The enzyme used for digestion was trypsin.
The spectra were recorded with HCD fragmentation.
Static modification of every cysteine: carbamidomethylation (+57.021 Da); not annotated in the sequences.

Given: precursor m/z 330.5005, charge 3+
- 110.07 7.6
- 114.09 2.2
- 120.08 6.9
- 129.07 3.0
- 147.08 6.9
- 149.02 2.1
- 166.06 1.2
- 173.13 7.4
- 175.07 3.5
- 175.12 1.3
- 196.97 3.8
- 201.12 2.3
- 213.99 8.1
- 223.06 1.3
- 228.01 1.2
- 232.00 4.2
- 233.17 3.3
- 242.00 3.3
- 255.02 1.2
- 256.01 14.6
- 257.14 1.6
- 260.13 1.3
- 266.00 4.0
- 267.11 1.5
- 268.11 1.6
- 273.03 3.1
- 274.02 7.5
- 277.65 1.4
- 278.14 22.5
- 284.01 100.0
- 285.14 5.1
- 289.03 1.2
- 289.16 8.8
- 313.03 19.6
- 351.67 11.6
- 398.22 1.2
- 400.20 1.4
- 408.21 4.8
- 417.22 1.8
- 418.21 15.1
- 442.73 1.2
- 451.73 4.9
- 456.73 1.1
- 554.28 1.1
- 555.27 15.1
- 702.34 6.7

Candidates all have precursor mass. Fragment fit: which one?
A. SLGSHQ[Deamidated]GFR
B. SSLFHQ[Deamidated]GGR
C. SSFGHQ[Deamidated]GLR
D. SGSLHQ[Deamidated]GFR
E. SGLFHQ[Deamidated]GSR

Selected: B, SSLFHQ[Deamidated]GGR.

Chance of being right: 0.99
Annotation: 110.07 is imm H; 120.08 is imm F; 147.08 is a2; 175.07 is b2; 175.12 is y1; 278.14 is y5++; 289.16 is y3; 351.67 is y6++; 398.22 is internal LFH; 400.20 is y4-H2O; 408.21 is y7++; 418.21 is y4; 442.73 is y8-H2O++; 451.73 is y8++; 555.27 is y5; 702.34 is y6